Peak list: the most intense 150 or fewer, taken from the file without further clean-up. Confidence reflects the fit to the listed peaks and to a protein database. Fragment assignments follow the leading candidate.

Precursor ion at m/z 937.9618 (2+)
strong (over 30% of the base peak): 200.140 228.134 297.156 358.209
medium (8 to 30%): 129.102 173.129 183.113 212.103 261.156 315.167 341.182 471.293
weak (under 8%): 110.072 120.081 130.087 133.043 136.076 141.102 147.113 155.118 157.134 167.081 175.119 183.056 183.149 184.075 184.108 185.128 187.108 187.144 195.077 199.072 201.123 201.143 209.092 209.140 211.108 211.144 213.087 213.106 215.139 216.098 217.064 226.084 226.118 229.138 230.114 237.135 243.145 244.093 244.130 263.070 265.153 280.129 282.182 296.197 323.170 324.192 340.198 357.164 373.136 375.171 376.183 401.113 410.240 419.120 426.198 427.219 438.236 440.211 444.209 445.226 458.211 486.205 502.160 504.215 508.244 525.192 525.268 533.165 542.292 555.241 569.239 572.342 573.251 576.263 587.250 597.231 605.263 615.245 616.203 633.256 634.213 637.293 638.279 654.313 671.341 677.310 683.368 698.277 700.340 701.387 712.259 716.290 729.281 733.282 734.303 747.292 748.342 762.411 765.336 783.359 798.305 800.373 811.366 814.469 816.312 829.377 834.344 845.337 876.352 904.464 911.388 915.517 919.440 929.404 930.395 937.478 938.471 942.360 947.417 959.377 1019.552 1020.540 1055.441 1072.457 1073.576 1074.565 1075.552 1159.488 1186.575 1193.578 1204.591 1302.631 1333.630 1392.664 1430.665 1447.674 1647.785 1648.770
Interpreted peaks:
- 147.113: y1
- 261.156: y2
- 358.209: y3
- 471.293: y4
- 572.342: y5
- 701.387: y6
- 814.469: y7
- 915.517: y8
- 1075.552: y9
- 1204.591: y10
- 1333.630: y11
- 1447.674: y12
- 1647.785: y14
- 228.134: b2
- 315.167: b3
- 542.292: b5
- 671.341: b6
- 800.373: b7
- 129.102: y1-H2O
- 130.087: y1-NH3
- 243.145: y2-H2O
- 244.130: y2-NH3
- 340.198: y3-H2O
- 341.182: y3-NH3
- 683.368: y6-H2O
- 1186.575: y10-H2O
- 211.108: b2-NH3
- 297.156: b3-H2O
- 410.240: b4-H2O
- 525.268: b5-NH3
- 654.313: b6-NH3
- 783.359: b7-NH3
- 200.140: a2
- 173.129: internal IS-CO
- 183.113: internal IS-H2O
- 183.149: internal IP-CO
- 184.108: internal PN-CO
- 187.144: internal TI-CO
- 201.123: internal IS
- 211.144: internal IP
- 212.103: internal PN
- 215.139: internal TI
- 216.098: internal NE-CO
- 226.084: internal NE-H2O
- 244.093: internal NE
- 373.136: internal NEE
- 375.171: internal C[Carbamidomethyl]TI
- 444.209: internal SLNE
- 504.215: internal EC[Carbamidomethyl]TI
- 533.165: internal NEEC[Carbamidomethyl]
- 133.043: immonium C(cam)
- 201.143: a2 13C
- 213.106: internal PN 13C
- 229.138: b2 13C
ID: NISLNEEC[Carbamidomethyl]TIETIPNK, probability 0.99
Chemical formula: C78H131N21O30S; Calculated mass: 1873.9091 Da; Error: -0.1 ppm; Backbone bonds with an ion: 14 of 15; Precursor neutral mass: 1873.909 Da; Stretches of unproven order: N1-I2

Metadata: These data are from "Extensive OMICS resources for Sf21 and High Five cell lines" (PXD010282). Species in the dataset: Spodoptera frugiperda and Trichoplusia ni. The sample: strain: Sf21; material: cells; extract: tryptic peptides, high pH reversed-phase prefractionated; method: MaxQuant Andromeda peak list, HCD FTMS. Peptides were produced with trypsin as the protease. Where isotope peaks gave a fragment's charge, it was converted to its singly charged m/z.